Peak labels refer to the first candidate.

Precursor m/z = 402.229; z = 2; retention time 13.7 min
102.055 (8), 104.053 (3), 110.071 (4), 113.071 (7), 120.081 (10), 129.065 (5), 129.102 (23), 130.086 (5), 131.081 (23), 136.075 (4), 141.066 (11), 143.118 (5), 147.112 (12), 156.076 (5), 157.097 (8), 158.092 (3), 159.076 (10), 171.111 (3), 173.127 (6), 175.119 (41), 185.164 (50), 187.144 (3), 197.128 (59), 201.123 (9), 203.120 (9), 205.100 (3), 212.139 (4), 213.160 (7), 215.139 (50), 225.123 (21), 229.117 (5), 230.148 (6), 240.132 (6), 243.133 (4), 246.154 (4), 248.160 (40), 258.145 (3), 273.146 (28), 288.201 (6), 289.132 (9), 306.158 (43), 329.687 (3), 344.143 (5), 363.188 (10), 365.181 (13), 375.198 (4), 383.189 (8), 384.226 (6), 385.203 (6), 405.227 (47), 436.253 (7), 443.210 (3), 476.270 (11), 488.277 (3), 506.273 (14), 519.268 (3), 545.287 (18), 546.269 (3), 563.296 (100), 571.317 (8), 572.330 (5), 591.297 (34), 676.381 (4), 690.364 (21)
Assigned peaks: 185.16 (a2), 248.16 (y2), 591.30 (y5), 129.10 (y1-H2O), 690.36 (y6), 147.11 (y1), 476.27 (y4), 363.19 (y3), 213.16 (b2), 230.15 (y2-H2O), 130.09 (y1-NH3), 344.14 (internal DLD), 443.21 (internal VDLD)
Sequence: IVDLDTK
Posterior probability: 99%
Not ruled out: nothing close
Monoisotopic mass: 802.4436 Da
Explained intensity: 25%
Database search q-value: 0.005
Protein match: Small ribosomal subunit protein eS19x (RPS19C, Q9FNP8)
Location: 113-119
Neutral mass: 802.443 Da
Peptide ends: one end was not made by the enzyme

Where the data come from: The sample was taken from Arabidopsis thaliana. Sample details: material: anthers; time: flower stage 12-15; genotype: wild type; extract: anti-FLAG immunoprecipitation. The protein sample was treated with trypsin for digestion. Instrument = LTQ; fragmentation = HCD.